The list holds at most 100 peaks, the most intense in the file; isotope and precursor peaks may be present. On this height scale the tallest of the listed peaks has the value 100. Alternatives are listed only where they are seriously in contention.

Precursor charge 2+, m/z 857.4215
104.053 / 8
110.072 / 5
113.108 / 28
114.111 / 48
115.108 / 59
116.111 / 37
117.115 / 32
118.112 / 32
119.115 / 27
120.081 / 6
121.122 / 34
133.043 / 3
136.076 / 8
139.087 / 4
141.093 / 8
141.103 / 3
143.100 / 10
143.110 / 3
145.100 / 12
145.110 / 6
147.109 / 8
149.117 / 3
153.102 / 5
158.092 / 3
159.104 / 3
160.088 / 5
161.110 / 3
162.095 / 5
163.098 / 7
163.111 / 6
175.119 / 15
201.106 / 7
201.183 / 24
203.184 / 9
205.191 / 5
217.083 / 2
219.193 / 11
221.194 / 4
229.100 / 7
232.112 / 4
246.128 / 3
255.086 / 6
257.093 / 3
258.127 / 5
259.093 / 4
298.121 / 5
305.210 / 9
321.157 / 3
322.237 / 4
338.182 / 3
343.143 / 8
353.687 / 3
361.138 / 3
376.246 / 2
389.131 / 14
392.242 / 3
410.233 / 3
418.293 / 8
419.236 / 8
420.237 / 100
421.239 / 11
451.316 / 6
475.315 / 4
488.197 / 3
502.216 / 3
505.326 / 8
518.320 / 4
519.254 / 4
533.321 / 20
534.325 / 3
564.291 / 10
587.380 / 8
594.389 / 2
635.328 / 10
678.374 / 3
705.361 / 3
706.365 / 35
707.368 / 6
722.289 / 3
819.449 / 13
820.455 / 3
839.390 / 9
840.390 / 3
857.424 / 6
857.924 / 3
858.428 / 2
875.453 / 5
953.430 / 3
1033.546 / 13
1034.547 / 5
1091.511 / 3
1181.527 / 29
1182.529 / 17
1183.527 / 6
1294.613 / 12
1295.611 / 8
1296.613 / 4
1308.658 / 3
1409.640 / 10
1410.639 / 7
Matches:
1) [iTRAQ8plex]-DIPMNPMC[Carbamidomethyl]IYR: secure
Theoretical neutral mass: 1712.8355 Da; Intensity explained: 62%; Bonds covered: 6 of 10; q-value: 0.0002; From protein: Antithrombin-III (SERPINC1, P01008); Location: 46-56; Protein's organism: Homo sapiens; Measured neutral mass: 1712.828 Da; Order taken from the database: P3-M4, P6-I9
Interpreted peaks:
104.053	immonium M
113.108	tag reporter
114.111	tag reporter
115.108	tag reporter
116.111	tag reporter
117.115	tag reporter
118.112	tag reporter
119.115	tag reporter
121.122	tag reporter
133.043	immonium C(cam)
136.076	immonium Y
158.092	y1-NH3
175.119	y1
305.210	cleaved tag
321.157	y2-NH3
338.182	y2
343.143	int PMN
389.131	int PMC[Carbamidomethyl]
392.242	a1
420.237	b1
421.239	b1 13C
502.216	int PMC[Carbamidomethyl]I
505.326	a2
533.321	b2
534.325	b2 13C
839.390	y6
840.390	y6 13C
857.424	prec++
857.924	prec++ 13C
858.428	prec++ 13C2
875.453	b5
953.430	y7
1181.527	y9
1182.529	y9 13C
1183.527	y9 13C2
1294.613	y10
1295.611	y10 13C
1296.613	y10 13C2

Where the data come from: The sample was obtained from Homo sapiens. The sample: material: uterosacral ligament connective tissue. Cleavage enzyme: trypsin. Acquisition was done on Q Exactive.